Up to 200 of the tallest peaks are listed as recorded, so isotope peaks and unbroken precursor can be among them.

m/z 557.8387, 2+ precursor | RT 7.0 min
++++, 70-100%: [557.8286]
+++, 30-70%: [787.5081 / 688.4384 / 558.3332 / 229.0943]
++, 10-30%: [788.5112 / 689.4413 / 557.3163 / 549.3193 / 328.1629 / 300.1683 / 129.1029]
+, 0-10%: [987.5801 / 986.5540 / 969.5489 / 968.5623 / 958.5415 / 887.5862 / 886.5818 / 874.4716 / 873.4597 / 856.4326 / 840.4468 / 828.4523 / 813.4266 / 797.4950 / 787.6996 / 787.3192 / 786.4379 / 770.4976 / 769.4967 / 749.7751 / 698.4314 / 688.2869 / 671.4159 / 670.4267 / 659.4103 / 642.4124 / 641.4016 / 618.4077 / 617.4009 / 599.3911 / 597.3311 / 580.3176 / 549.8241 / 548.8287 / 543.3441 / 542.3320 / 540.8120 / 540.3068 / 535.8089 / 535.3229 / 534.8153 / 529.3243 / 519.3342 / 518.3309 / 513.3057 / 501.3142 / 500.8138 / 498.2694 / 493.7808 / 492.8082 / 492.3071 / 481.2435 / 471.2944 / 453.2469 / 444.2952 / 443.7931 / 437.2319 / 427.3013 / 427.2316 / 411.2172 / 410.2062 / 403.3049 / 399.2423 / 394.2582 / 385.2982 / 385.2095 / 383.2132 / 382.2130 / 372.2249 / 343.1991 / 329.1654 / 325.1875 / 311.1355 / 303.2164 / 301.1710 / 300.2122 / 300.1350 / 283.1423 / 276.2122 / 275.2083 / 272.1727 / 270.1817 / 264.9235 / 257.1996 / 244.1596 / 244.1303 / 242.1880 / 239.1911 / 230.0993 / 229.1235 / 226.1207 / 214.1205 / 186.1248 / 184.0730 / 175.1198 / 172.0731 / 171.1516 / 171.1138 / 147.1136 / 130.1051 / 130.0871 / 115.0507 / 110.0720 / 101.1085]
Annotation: 147.1136 [y1 +K], 275.2083 [y2 +K], 403.3049 [y3 +K], 518.3309 [y4 +D], 617.4009 [y5 +V], 688.4384 [y6 +A], 787.5081 [y7 +V], 394.2582 [y7²⁺], 886.5818 [y8 +V], 443.7931 [y8²⁺], 500.8138 [y9²⁺ +N], 529.3243 [y10²⁺ +G], 115.0507 [b2 +GG], 229.0943 [b3 +N], 328.1629 [b4 +V], 427.2316 [b5 +V], 498.2694 [b6 +A], 968.5623 [b10], 129.1029 [y1-H2O], 130.0871 [y1-NH3], 257.1996 [y2-H2O], 599.3911 [y5-H2O], 670.4267 [y6-H2O], 671.4159 [y6-NH3], 769.4967 [y7-H2O], 311.1355 [b4-NH3], 410.2062 [b5-NH3], 481.2435 [b6-NH3], 580.3176 [b7-NH3], 300.1683 [a4], 548.8287 [p-H2O²⁺], 549.3193 [p-NH3²⁺], 171.1138 [internal-VA], 172.0731 [internal-GN], 186.1248 [internal-NV-CO], 214.1205 [internal-NV], 244.1303 [internal-DK], 270.1817 [internal-VVA], 343.1991 [internal-VDK], 372.2249 [internal-DKK], 385.2095 [internal-VAVD], 471.2944 [internal-VDKK], 101.1085 [immonium K], 130.1051 [y1-H2O isotope], 230.0993 [b3 isotope], 276.2122 [y2 isotope], 301.1710 [a4 isotope], 329.1654 [b4 isotope], 444.2952 [y8²⁺ isotope], 501.3142 [y9²⁺ isotope], 519.3342 [y4 isotope], 549.8241 [p-NH3²⁺ isotope], 618.4077 [y5 isotope], 689.4413 [y6 isotope], 770.4976 [y7-H2O isotope], 788.5112 [y7 isotope], 887.5862 [y8 isotope]
Ranked matches:
1. GGNVVAVDKKK: 0.99
Modified residues: none
Formula: C48H87N15O15
Calculated monoisotopic mass: 1113.6506 Da
Mass error: +11.0 ppm
Explained intensity: 60%
Cleavages seen: 10 of 10
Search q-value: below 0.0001
Source protein: UDP-N-acetylglucosamine pyrophosphorylase (C3Y92_20495, A0A4P6HQQ7)

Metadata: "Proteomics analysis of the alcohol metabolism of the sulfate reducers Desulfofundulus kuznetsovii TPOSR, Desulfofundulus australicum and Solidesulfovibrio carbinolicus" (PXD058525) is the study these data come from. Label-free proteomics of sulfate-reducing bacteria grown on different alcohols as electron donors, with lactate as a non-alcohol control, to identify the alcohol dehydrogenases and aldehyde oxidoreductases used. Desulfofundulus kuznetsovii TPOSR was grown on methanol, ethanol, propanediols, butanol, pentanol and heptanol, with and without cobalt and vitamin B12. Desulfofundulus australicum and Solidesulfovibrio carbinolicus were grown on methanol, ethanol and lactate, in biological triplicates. Experimental condition: material: cells; genotype: wild type; treatment: electron donor: methanol; dose: 20 mM; medium: sulfate basal medium with cobalt and vitamin B12; time: mid-exponential phase. The proteins underwent trypsin digestion. Mass spectrometer Orbitrap Exploris 480, fragmentation HCD.